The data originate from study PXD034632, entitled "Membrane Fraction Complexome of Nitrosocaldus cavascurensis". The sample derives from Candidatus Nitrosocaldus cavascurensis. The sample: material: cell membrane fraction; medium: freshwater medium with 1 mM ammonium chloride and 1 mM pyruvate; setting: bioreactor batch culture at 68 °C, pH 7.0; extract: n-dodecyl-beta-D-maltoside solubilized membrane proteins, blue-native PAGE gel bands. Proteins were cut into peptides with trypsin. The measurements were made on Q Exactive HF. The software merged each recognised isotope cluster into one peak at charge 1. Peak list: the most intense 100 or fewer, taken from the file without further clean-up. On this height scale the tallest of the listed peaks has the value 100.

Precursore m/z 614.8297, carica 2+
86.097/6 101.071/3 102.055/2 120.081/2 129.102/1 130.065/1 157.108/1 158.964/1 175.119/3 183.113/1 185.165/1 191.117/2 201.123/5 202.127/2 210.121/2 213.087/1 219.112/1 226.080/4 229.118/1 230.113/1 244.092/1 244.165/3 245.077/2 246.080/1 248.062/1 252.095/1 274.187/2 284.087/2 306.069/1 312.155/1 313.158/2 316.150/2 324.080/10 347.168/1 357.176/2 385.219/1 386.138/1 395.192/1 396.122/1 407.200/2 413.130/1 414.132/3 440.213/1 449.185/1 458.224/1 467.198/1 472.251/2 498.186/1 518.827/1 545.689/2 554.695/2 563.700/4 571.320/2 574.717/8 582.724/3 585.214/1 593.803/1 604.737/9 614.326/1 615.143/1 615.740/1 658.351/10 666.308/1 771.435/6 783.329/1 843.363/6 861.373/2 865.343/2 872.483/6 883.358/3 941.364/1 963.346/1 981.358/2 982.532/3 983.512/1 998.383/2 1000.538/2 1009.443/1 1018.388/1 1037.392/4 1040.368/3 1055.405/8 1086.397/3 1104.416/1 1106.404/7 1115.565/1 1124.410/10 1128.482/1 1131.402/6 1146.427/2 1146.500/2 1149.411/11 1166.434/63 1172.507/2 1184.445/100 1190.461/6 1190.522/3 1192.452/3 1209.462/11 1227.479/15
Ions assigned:
mz,ion
872.483,y8
86.097,immonium L/I
771.435,y7
201.123,a2
101.071,immonium Q
982.532,y9-H2O
472.251,y4
202.127,a2 isotope
316.150,y3
102.055,immonium E
357.176,b3
1000.538,y9
229.118,b2
440.213,b4-H2O
1115.565,y10
458.224,b4
983.512,y9-NH3
First choice: LDQTLSVRPEA
Confidence: fairly high
Runners-up: none in contention
Monoisotopic mass: 1227.6459 Da
Mass error: -0.9 ppm
Explained intensity: 11%
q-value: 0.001